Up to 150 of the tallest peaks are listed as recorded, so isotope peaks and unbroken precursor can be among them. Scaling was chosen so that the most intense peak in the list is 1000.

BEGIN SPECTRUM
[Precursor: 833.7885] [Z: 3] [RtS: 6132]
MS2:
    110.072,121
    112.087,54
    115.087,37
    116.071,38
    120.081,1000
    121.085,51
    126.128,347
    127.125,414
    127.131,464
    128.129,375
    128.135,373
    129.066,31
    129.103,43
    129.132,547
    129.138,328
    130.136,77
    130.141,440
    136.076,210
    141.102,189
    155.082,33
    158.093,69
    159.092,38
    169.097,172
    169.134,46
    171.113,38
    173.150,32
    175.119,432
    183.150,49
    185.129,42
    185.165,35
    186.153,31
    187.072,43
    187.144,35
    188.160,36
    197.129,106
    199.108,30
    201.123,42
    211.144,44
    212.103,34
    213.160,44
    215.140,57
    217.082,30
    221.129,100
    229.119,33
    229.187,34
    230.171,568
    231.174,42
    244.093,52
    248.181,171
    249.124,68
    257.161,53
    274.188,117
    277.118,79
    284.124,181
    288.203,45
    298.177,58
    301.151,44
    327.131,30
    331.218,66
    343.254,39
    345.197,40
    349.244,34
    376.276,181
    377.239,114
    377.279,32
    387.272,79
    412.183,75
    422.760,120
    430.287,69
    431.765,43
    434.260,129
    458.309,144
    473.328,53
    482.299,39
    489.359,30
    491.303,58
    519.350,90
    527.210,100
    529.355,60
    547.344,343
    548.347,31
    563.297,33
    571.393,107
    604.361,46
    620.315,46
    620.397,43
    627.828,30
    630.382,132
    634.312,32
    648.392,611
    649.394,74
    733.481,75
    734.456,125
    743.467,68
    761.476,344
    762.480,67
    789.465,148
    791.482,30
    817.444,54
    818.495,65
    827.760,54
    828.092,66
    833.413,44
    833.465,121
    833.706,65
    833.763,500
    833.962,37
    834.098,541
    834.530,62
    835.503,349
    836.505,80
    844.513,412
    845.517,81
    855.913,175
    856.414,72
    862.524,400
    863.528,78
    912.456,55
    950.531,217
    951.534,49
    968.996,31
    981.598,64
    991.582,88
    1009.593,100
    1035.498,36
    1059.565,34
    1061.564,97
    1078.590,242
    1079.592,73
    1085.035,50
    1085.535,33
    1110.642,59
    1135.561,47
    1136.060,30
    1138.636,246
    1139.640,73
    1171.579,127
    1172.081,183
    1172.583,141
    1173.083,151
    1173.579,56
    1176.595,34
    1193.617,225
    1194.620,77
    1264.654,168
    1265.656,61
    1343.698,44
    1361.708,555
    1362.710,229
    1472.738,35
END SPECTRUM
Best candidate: [TMT6plex]-FGLTLTFEPADQDTYLAIVR (confidence 99%)
Mods: a TMT 6/10/11-plex tag on the N-terminus
Chemical formula: C113[13C]4H180N25[15N]O34
Calculated mass: 2498.3260 Da
Precursor mass error: +7.1 ppm
Explained intensity: 74%
Backbone bonds with an ion: 19 of 19
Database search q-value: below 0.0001
Measured neutral mass: 2498.344 Da
Stretches of unproven order: none
Peak labels:
R-NH3 immonium 112.087
F immonium 120.081
F immonium isotope 121.085
reporter ion 126.128
reporter ion 127.125
reporter ion 127.131
reporter ion 128.129
reporter ion 128.135
reporter ion 129.132
reporter ion 129.138
reporter ion 130.136
reporter ion 130.141
Y immonium 136.076
internal-PA-CO 141.102
y1-NH3 158.093
internal-PA 169.097
internal-GL 171.113
y1 175.119
internal-LA 185.129
internal-IV-CO 185.165
internal-AD 187.072
internal-LT-CO 187.144
internal-LT-H2O 197.129
internal-IV 213.160
internal-LT 215.140
internal-DT 217.082
internal-TF-CO 221.129
tag ion 230.171
tag ion isotope 231.174
internal-DQ 244.093
internal-TF 249.124
y2-NH3 257.161
y2 274.188
internal-FE 277.118
internal-PAD 284.124
a1 349.244
b1 377.239
y3 387.272
internal-PADQ 412.183
b2 434.260
y4 458.309
a3 519.350
internal-PADQD 527.210
b3 547.344
b3 isotope 548.347
y5 571.393
a4 620.397
b4-H2O 630.382
b4 648.392
b4 isotope 649.394
a5 733.481
y6 734.456
b5-H2O 743.467
b5 761.476
b5 isotope 762.480
a6 834.530
y7 835.503
y7 isotope 836.505
b6-H2O 844.513
b6-H2O isotope 845.517
b6 862.524
b6 isotope 863.528
y8 950.531
y8 isotope 951.534
a7 981.598
b7-H2O 991.582
b7 1009.593
y9-NH3 1061.564
y9 1078.590
y9 isotope 1079.592
a8 1110.642
b8 1138.636
b8 isotope 1139.640
y10-NH3 1176.595
y10 1193.617
y10 isotope 1194.620
y11 1264.654
y11 isotope 1265.656
y12-H2O 1343.698
y12 1361.708
y12 isotope 1362.710
y13-H2O 1472.738

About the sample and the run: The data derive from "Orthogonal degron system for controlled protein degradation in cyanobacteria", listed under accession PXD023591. The sample comes from Synechococcus elongatus PCC 7942 = FACHB-805. Sample conditions: strain: PCC 7942; method: TMT labelling, nanoLC-MS/MS Q Exactive HF-X, HCD DDA; mixed conditions: uninduced, 2 h induced, 4 h induced degron system (3 replicates each). Proteins were cut into peptides with trypsin.